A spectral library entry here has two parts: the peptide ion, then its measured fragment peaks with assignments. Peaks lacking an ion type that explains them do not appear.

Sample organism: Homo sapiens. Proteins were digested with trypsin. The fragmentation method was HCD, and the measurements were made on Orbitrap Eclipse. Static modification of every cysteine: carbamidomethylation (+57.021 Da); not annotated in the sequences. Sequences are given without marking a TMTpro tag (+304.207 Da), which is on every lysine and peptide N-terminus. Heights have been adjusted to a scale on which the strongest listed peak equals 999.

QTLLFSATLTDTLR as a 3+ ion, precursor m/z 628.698
> 120.080 609 "immonium F"
> 158.092 38 "y1-NH3"
> 175.118 257 "y1"
> 187.144 136 "int(TL-CO)"
> 207.112 37 "int(FS-CO)"
> 215.138 95 "int(TL)"
> 217.082 44 "int(TD)"
> 217.097 87 "int(FS-H2O)"
> 235.107 50 "int(FS)"
> 271.176 58 "y2-NH3"
> 288.202 61 "y2"
> 305.214 116 "cleaved tag"
> 318.129 39 "int(TDT)"
> 371.240 46 "y3-H2O"
> 372.224 44 "y3-NH3"
> 389.250 369 "y3"
> 405.279 54 "a1"
> 433.273 322 "b1"
> 504.277 134 "y4"
> 506.326 49 "a2"
> 516.310 230 "b2-H2O"
> 534.320 837 "b2"
> 587.316 36 "y5-H2O"
> 605.325 382 "y5"
> 619.409 147 "a3"
> 647.404 999 "b3"
> 718.409 275 "y6"
> 732.494 73 "a4"
> 760.488 717 "b4"
> 801.445 33 "y7-H2O"
> 819.457 440 "y7"
> 872.485 62 "y8-H2O"
> 890.494 238 "y8"
> 907.557 106 "b5"
> 959.514 110 "y9-H2O"
> 976.576 42 "b6-H2O"
> 977.525 354 "y9"
> 1106.584 62 "y10-H2O"
> 1124.594 224 "y10"
> 1237.682 60 "y11"
Estimated confidence: very high

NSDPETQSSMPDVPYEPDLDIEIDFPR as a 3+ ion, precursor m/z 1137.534
> 136.075 48 "immonium Y"
> 175.118 89 "y1"
> 185.091 95 "int(DP-CO)"
> 213.086 460 "int(DP)"
> 227.102 137 "int(PE)"
> 230.113 95 "int(TQ)"
> 233.127 301 "int(PY-CO)"
> 255.144 78 "y2-NH3"
> 261.122 170 "int(PY)"
> 272.170 110 "y2"
> 312.154 105 "int(PDV)"
> 344.144 40 "int(DLD)"
> 390.165 125 "int(PYE)"
> 419.239 459 "y3"
> 419.256 75 "b1"
> 441.196 129 "int(PDLD)"
> 506.288 100 "b2"
> 621.314 999 "b3"
> 647.349 97 "y5"
> 847.408 351 "b5"
> 889.476 263 "y7"
> 930.441 57 "b6-H2O"
> 948.455 98 "b6"
> 1004.499 69 "y8"
> 1117.582 172 "y9"
> 1163.545 47 "b8"
> 1232.574 50 "b9-H2O"
> 1250.582 104 "b9"
> 1329.663 417 "y11"
> 1458.702 51 "y12"
> 1718.818 151 "y14"
Estimated confidence: very high

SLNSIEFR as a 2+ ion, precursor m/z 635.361
> 120.081 223 "immonium F"
> 158.092 175 "y1-NH3"
> 175.119 566 "y1"
> 297.156 61 "int(LNS-H2O)"
> 305.161 190 "y2-NH3"
> 305.214 225 "cleaved tag"
> 315.166 83 "int(LNS)"
> 322.187 999 "y2"
> 364.252 46 "a1"
> 392.246 204 "b1"
> 434.203 46 "y3-NH3"
> 451.230 61 "y3"
> 505.331 101 "b2"
> 564.314 74 "y4"
> 619.373 252 "b3"
> 651.346 84 "y5"
> 678.411 63 "a4"
> 688.394 126 "b4-H2O"
> 706.405 362 "b4"
> 748.362 90 "y6-NH3"
> 765.388 56 "y6"
> 791.492 54 "a5"
> 819.489 129 "b5"
> 878.471 106 "y7"
> 948.530 197 "b6"
Estimated confidence: very high

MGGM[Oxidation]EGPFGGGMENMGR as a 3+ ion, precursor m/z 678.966
> 120.081 111 "immonium F"
> 155.081 152 "int(GP)"
> 158.092 66 "y1-NH3"
> 175.119 160 "y1"
> 215.114 48 "y2-NH3"
> 217.133 501 "int(PF-CO)"
> 232.140 129 "y2"
> 245.128 73 "int(PF)"
> 261.090 45 "int(ME)"
> 302.150 73 "int(GPF)"
> 305.214 129 "cleaved tag"
> 363.181 90 "y3"
> 375.133 57 "int(MEN)"
> 408.260 70 "a1"
> 436.255 237 "b1"
> 460.197 99 "y4-NH3"
> 477.224 217 "y4"
> 493.276 158 "b2"
> 522.303 56 "a3"
> 550.298 999 "b3"
> 606.266 166 "y5"
> 633.335 147 "b4-CH4SO"
> 669.338 44 "a4"
> 697.333 317 "b4"
> 737.307 90 "y6"
> 762.377 163 "b5-CH4SO"
> 794.328 189 "y7"
> 819.398 259 "b6-CH4SO"
> 826.376 166 "b5"
> 851.349 349 "y8"
> 865.386 53 "b6-H2O"
> 883.396 427 "b6"
> 908.370 892 "y9"
> 1055.438 370 "y10"
> 1152.490 196 "y11"
> 1209.511 79 "y12"
Estimated confidence: very high

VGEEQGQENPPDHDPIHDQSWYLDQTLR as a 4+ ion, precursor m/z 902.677
> 110.071 211 "immonium H"
> 213.086 172 "int(PD)"
> 253.092 298 "int(DH)"
> 404.282 653 "b1"
> 461.302 248 "b2"
> 463.227 183 "int(HDPI)"
> 465.172 156 "int(PDHD)"
> 517.308 623 "y4"
> 562.223 999 "int(PPDHD)"
> 590.345 867 "b3"
> 632.335 269 "y5"
> 719.387 889 "b4"
> 745.418 223 "y6"
> 778.364 188 "y19 3+"
> 781.377 244 "y12 2+"
> 847.445 461 "b5"
> 886.440 381 "y14 2+"
> 904.467 321 "b6"
> 908.480 563 "y7"
> 918.918 145 "b14 2+"
> 1012.476 203 "y16 2+"
> 1032.525 190 "b7"
> 1094.555 217 "y8"
> 1118.522 530 "y18 2+"
> 1158.038 291 "y19-H2O 2+"
> 1161.576 148 "b8"
> 1167.047 960 "y19 2+"
> 1181.589 449 "y9"
> 1224.069 218 "y20 2+"
> 1275.607 362 "b9"
> 1309.650 286 "y10"
> 1424.676 457 "y11"
> 1771.866 346 "y14"
Estimated confidence: very high

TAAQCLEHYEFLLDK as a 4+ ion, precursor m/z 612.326
> 110.071 59 "immonium H"
> 120.080 96 "immonium F"
> 201.123 27 "int(LD-CO)"
> 229.118 29 "int(LD)"
> 301.129 30 "int(HY)"
> 305.214 162 "cleaved tag"
> 406.261 29 "b1"
> 412.160 19 "int(EHY-H2O)"
> 430.171 45 "int(EHY)"
> 451.319 398 "y1"
> 477.298 70 "b2"
> 548.335 80 "b3"
> 566.345 565 "y2"
> 577.239 27 "int(HYEF)"
> 608.308 403 "b8 2+"
> 676.393 52 "b4"
> 679.429 157 "y3"
> 689.839 269 "b9 2+"
> 745.355 25 "b10-H2O 2+"
> 754.360 999 "b10 2+"
> 827.894 501 "b11 2+"
> 836.422 52 "b5"
> 884.435 65 "b12 2+"
> 949.506 57 "b6"
> 1078.548 214 "b7"
Estimated confidence: very high